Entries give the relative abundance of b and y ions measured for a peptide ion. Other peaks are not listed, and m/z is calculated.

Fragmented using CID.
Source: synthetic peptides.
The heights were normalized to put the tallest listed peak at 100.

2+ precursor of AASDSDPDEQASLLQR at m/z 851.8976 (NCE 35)
303.178 10 y2
345.140 3 b4
416.262 25 y3
432.173 3 b5
472.762 1 y8²⁺
529.346 25 y4
530.275 4 y9²⁺
547.199 19 b6
578.801 9 y10²⁺
616.378 27 y5
636.315 2 y11²⁺
679.831 2 y12²⁺
687.415 20 y6
737.344 3 y13²⁺
759.279 4 b8
780.860 16 y14²⁺
815.473 18 y7
816.379 5 y15²⁺
888.322 10 b9
944.516 10 y8
1016.380 11 b10
1059.543 3 y9
1087.417 15 b11
1156.596 100 y10
1174.449 6 b12
1271.623 13 y11
1287.534 17 b13
1358.655 8 y12
1400.618 12 b14
1473.682 1 y13
1528.676 8 b15
1560.714 1 y14
1631.751 1 y15

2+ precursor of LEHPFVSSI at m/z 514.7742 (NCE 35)
219.134 31 y2
239.126 1 b4²⁺
243.134 3 b2
306.166 27 y3
362.195 5 b6²⁺
380.193 19 b3
405.234 7 y4
405.711 7 b7²⁺
449.227 37 b8²⁺
458.232 2 y8²⁺
552.303 1 y5
624.314 11 b5
649.356 21 y6
723.382 100 b6
786.414 4 y7
810.414 50 b7
897.446 54 b8
915.457 4 y8

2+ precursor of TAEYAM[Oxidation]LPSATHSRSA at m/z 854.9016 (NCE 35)
302.135 1 b3
333.188 1 y3
420.220 6 y4
457.228 1 y9²⁺
465.198 2 b4
513.770 1 y10²⁺
536.235 3 b5
557.279 9 y5
587.288 2 y11²⁺
622.806 3 y12²⁺
645.295 1 b12²⁺
658.327 11 y6
683.271 4 b6
704.338 14 y13²⁺
729.364 4 y7
766.862 8 b14²⁺
768.859 11 y14²⁺
796.355 13 b7
804.378 2 y15²⁺
810.378 8 b15²⁺
816.396 5 y8
893.407 1 b8
913.449 100 y9
980.439 1 b9
1026.533 20 y10
1051.476 2 b10
1152.524 2 b11
1173.568 12 y11
1244.605 8 y12
1289.583 4 b12
1376.615 2 b13
1407.669 2 y13
1536.711 1 y14

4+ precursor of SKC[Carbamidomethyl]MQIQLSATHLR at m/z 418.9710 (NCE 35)
142.425 1 y3³⁺
144.605 1 y2²⁺
175.119 10 y1
176.108 2 y4³⁺
213.135 1 y3²⁺
216.134 12 b2
254.106 2 b4²⁺
263.658 3 y4²⁺
266.492 3 y7³⁺
288.203 4 y2
299.177 6 y5²⁺
309.179 20 y8³⁺
318.136 28 b5²⁺
342.693 28 y6²⁺
346.873 29 y9³⁺
374.678 30 b6²⁺
376.165 10 b3
389.560 6 y10³⁺
399.235 100 y7²⁺
425.262 5 y3
433.240 5 y11³⁺
438.707 16 b7²⁺
462.560 2 b12³⁺
463.264 80 y8²⁺
486.583 34 y12³⁺
495.249 6 b8²⁺
500.255 3 b13³⁺
507.205 12 b4
519.806 92 y9²⁺
526.310 11 y4
529.282 8 y13³⁺
538.765 2 b9²⁺
574.284 2 b10²⁺
583.836 5 y10²⁺
597.347 4 y5
624.807 1 b11²⁺
635.264 21 b5
684.379 5 y6
693.337 1 b12²⁺
729.371 1 y12²⁺
748.348 7 b6
797.463 2 y7
876.407 1 b7
925.521 1 y8

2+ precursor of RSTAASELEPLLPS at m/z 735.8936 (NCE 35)
244.140 1 b2
316.187 4 y3
345.188 1 b3
352.172 1 b7²⁺
408.714 1 b8²⁺
416.225 1 b4
429.271 1 y4
473.235 1 b9²⁺
487.262 1 b5
521.762 3 b10²⁺
526.324 21 y5
574.294 1 b6
578.304 21 b11²⁺
634.846 100 b12²⁺
655.366 3 y6
683.372 5 b13²⁺
703.337 2 b7
768.450 1 y7
816.421 5 b8
897.493 1 y8
945.464 35 b9
984.525 1 y9
1042.516 1 b10
1055.562 1 y10
1126.599 1 y11
1155.600 10 b11
1227.647 1 y12
1268.684 80 b12
1314.679 1 y13

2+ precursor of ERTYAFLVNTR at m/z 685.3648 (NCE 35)
276.167 1 y2
286.151 6 b2
311.153 1 b5²⁺
375.219 1 y6²⁺
387.199 1 b3
390.210 4 y3
441.229 1 b7²⁺
489.278 8 y4
492.269 1 y8²⁺
550.262 1 b4
602.362 10 y5
620.844 100 y10²⁺
621.299 100 b5
749.430 16 y6
768.367 4 b6
820.468 11 y7
881.452 11 b7
980.520 10 b8
983.531 11 y8
1084.579 23 y9
1094.563 5 b9
1195.611 4 b10
1240.680 1 y10

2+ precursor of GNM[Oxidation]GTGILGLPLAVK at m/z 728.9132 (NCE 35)
246.181 3 y2
317.218 5 y3
319.107 2 b3
376.129 1 b4
430.302 1 y4
462.318 1 y9²⁺
477.176 4 b5
527.355 77 y5
534.198 1 b6
569.863 1 y12²⁺
640.439 13 y6
643.381 18 y13²⁺
647.282 9 b7
697.461 100 y7
700.403 1 y14²⁺
760.366 14 b8
810.545 65 y8
817.387 4 b9
923.629 10 y9
930.471 25 b10
980.650 27 y10
1027.524 1 b11
1081.698 5 y11
1138.719 15 y12
1140.608 6 b12
1211.645 5 b13
1285.755 1 y13
1310.714 11 b14